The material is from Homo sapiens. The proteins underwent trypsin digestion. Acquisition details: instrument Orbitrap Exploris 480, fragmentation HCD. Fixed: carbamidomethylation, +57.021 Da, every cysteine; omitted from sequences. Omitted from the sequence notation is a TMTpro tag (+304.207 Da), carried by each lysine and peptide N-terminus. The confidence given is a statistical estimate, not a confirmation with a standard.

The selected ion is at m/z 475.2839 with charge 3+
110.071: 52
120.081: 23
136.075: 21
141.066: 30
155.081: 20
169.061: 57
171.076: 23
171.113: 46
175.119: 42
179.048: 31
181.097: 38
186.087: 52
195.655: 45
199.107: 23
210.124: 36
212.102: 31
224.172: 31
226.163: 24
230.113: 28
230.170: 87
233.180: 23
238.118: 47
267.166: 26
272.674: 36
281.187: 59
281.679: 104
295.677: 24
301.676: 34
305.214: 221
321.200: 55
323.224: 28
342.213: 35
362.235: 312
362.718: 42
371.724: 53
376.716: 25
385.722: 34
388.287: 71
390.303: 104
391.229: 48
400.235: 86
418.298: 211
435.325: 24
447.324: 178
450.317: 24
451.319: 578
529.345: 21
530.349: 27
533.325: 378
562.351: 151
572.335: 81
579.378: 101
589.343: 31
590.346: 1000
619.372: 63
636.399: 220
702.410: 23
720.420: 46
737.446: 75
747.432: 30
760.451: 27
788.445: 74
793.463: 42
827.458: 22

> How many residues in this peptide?
Its length is 8 residues.

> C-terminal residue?
Lysine (K).

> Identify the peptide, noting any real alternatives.
IDGPTGQK
Estimated probability: 99%
Also possible: n/a

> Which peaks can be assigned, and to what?
internal GP 155.081 | internal PT-28 171.113 | internal PT-18 181.097 | internal GQ 186.087 | internal PT 199.107 | y1^2+ 226.163 | y2-17^2+ 281.679 | intact tag 305.214 | a1 390.303 | b1 418.298 | y1 451.319 | b2 533.325 | a3 562.351 | b3-18 572.335 | y2 579.378 | b3 590.346 | y3-17 619.372 | y3 636.399 | y4-17 720.420 | y4 737.446 | a5 760.451 | b5 788.445 | b6-18 827.458